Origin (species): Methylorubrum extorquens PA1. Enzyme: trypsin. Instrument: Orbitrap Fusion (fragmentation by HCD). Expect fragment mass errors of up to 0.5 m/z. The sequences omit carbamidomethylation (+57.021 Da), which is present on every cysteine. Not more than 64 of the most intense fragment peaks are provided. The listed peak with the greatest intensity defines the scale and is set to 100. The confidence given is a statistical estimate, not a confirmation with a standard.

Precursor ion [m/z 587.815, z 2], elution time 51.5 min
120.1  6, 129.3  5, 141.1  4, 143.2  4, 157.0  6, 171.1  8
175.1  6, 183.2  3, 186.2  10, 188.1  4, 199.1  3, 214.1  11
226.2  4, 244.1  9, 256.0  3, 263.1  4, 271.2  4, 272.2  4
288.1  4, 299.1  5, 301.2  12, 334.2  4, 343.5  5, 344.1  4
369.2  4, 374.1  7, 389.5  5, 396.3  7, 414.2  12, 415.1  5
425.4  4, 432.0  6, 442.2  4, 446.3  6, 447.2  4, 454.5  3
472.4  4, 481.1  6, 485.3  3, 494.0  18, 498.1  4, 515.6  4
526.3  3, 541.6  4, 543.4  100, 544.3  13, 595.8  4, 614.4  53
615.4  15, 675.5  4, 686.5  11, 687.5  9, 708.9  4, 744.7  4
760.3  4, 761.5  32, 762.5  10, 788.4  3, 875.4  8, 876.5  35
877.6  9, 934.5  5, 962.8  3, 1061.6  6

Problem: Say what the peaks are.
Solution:
y1 +R	175.1
y2 +L	288.1
y4 +AS	446.3
y5 +P	543.4
y5^2+	272.2
y6 +A	614.4
y7 +F	761.5
y8 +D	876.5
y10 +GQ	1061.6
b2 +LG	171.1
b4 +QD	414.2
y5-NH3	526.3
y9-H2O^2+	494.0
b4-H2O	396.3
a2	143.2
immonium F	120.1
y6 isotope	615.4
y7 isotope	762.5
y8 isotope	877.6

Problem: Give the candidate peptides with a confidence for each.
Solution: LGQDFAPASLR
Assignment confidence: 99%

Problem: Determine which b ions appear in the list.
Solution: b2 and b4.

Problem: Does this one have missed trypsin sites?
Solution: No, none.